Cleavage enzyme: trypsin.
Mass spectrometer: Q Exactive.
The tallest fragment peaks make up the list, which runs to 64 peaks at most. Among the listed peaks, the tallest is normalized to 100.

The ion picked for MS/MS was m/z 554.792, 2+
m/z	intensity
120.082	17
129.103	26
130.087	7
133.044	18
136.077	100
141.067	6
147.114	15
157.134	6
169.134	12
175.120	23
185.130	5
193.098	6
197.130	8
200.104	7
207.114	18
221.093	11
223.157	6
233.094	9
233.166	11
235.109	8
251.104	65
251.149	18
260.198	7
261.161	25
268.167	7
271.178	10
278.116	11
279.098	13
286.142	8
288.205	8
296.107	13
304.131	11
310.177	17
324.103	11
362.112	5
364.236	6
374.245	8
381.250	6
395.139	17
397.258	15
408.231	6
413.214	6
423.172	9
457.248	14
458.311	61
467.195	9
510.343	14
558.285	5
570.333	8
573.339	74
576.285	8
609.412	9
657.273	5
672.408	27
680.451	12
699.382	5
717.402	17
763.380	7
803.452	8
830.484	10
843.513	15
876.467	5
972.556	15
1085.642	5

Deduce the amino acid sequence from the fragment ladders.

The precursor at m/z 554.792 with charge 2+ has a neutral mass of 1107.569 Da.

y ions read from the C-terminal end; the starting point is water plus a proton (19.018):
y1 147.114: +128.096 = K
y2 310.177: +163.063 = Y
y3 457.248: +147.071 = F
y4 570.333: +113.085 = L/I
y5 717.402: +147.069 = F
y6 830.484: +113.082 = L/I
The whole peptide (MH+) lies 278.09 above the last y ion, matching maybe D + Y, or F + M, or M + M(+15.99); order not shown

Result: [278.09]LFLFYK, incomplete where a mass is shown. L is written for L/I.

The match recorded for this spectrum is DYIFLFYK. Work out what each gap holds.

278.09 = DY (calculated 278.090)
Peptide mass: 1107.564 Da (calculated).

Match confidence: 0.99
Peak identities: 136.077 (Imm-Y) | 251.104 (a2) | 129.103 (y1-H2O) | 310.177 (y2) | 120.082 (Imm-F) | 717.402 (y5) | 147.114 (y1) | 457.248 (y3) | 279.098 (b2) | 830.484 (y6) | 570.333 (y4) | 374.245 (internal IFL) | 130.087 (y1-NH3) | 408.231 (internal FLF)